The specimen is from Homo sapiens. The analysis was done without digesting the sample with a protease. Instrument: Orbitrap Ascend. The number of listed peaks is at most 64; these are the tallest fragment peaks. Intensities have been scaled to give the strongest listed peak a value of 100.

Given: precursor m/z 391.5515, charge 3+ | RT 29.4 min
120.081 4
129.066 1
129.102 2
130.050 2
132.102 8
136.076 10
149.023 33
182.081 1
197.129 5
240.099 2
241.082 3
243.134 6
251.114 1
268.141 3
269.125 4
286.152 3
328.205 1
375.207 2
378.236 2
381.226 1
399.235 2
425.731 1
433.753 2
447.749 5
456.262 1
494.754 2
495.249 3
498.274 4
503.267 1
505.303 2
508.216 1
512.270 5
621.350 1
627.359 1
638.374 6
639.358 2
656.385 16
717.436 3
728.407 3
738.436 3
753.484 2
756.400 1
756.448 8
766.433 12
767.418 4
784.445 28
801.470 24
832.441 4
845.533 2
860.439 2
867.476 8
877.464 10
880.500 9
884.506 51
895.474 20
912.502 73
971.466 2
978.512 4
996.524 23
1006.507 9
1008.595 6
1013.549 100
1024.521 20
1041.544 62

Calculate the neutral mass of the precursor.
The m/z less the proton mass (1.00728), all multiplied by 3, is 1171.633 Da.

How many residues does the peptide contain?
Peptide length = 9 residues.

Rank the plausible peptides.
{"ERLTRQQEL": "confident"}

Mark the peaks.
* 132.102 = y1
* 243.134 = y2-H2O
* 268.141 = b2-H2O
* 269.125 = b2-NH3
* 286.152 = b2
* 381.226 = b3-H2O
* 399.235 = b3
* 447.749 = b7-H2O++
* 512.270 = b8-H2O++
* 638.374 = b5-H2O
* 639.358 = b5-NH3
* 656.385 = b5
* 756.400 = y6-H2O
* 756.448 = a6
* 766.433 = b6-H2O
* 767.418 = b6-NH3
* 784.445 = b6
* 884.506 = a7
* 895.474 = b7-NH3
* 912.502 = b7
* 1013.549 = a8
* 1024.521 = b8-NH3
* 1041.544 = b8

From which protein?
GRB10-interacting GYF protein 2 (GIGYF2, Q6Y7W6), residues 608 to 616.